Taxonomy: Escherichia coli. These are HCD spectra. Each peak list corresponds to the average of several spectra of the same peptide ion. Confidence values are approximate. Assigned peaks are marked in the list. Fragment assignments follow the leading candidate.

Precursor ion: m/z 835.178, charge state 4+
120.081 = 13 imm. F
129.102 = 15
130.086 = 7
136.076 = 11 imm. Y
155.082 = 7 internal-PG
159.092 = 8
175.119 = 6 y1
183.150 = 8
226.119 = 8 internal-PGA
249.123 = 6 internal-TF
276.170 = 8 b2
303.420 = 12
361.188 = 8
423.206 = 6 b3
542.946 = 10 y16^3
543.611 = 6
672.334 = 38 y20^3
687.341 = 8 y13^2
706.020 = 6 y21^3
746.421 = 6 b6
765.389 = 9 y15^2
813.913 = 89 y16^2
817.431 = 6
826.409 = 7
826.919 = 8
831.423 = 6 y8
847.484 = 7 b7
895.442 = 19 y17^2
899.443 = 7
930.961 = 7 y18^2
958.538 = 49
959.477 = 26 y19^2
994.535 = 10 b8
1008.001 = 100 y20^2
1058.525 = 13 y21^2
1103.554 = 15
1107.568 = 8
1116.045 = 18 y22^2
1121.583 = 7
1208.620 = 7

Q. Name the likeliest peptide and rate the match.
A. FKM[Oxidation]PIITFIDTPGAYPGVGAEERGQSEAIAR
Posterior probability: 99%

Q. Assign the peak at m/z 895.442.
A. Identity of m/z 895.442: y17^2 - the last 17 residues (YPGVGAEERGQSEAIAR), charge 2+.

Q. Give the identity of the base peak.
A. m/z 1008.001, ion y20^2, the last 20 residues (PGAYPGVGAEERGQSEAIAR), charge 2+.

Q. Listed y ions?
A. y1, y8, y13, y15, y16, y17, y18, y19, y20, y21 and y22.

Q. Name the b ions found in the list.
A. b2, b3, b6, b7 and b8.